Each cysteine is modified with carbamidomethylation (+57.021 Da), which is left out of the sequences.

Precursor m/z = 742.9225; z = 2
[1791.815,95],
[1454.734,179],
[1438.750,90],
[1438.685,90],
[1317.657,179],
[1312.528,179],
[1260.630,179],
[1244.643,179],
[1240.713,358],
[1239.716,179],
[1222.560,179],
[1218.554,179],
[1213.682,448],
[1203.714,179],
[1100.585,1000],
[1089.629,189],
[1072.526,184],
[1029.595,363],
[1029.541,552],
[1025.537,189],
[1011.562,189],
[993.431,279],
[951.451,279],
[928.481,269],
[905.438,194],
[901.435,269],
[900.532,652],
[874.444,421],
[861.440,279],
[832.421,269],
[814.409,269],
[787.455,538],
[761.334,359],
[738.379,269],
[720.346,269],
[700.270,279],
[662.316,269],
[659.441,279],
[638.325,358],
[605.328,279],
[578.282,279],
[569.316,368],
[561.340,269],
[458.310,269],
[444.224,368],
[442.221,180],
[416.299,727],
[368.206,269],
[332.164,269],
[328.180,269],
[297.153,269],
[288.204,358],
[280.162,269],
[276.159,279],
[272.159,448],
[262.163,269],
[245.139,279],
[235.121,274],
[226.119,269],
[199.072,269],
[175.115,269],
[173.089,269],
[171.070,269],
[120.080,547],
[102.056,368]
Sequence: TAVLAELQNSLGLR - 0.99
Modifications: none
Matched intensity: 23%
Bond coverage: 7 of 13
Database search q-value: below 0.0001
Precursor neutral mass: 1483.830 Da
Peaks accounted for: 288.204: y2, 458.310: y4, 787.455: y7, 900.532: y8, 1100.585: y10, 1213.682: y11, 173.089: b2, 272.159: b3, 1011.562: y9-H2O, 102.056: immonium E

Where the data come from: Sample: Cyprinus carpio. Sample conditions: material: skin mucus; treatment: Ichthyophthirius multifiliis exposure by cohabitation; time: 1 day post-exposure; group: exposed 1 day. Cleavage enzyme: trypsin. Which instrument? TripleTOF 5600.